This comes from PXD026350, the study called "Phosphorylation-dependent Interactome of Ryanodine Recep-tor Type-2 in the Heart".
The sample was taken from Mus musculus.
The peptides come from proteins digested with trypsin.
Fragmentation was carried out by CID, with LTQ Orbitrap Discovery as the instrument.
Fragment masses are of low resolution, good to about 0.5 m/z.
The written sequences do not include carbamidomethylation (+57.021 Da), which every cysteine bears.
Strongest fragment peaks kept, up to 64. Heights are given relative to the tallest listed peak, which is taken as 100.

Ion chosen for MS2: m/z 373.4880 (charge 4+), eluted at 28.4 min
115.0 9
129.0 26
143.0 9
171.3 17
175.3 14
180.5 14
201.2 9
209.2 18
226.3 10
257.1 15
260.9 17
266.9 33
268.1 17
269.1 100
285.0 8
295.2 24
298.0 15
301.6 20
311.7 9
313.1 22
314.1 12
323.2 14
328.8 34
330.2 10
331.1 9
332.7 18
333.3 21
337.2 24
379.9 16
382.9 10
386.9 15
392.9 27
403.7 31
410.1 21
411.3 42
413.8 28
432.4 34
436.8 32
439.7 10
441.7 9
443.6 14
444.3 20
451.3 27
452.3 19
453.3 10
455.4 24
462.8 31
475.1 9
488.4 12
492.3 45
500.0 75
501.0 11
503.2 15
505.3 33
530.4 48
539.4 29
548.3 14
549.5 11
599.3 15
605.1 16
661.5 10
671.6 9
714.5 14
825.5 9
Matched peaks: b10^2 530.4; b5 492.3; y4 432.4; y3 333.3; b2 209.2; y7^2 379.9; y1 175.3; y6 661.5
Top hit: HAVALLKPTKVSAR (0.99)
Modified residues: none; Elemental formula: C67H119N21O17; Calculated monoisotopic mass: 1489.9093 Da; Share of listed intensity explained: 15%; Backbone bonds with an ion: 7 of 13; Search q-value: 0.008; Protein match: Ubiquinone biosynthesis monooxygenase COQ6, mitochondrial (Coq6, Q8R1S0); Observed mass: 1489.923 Da; Residues the ladder does not order: H1-A2, V3-L5, L6-K7, T9-K10, S12-A13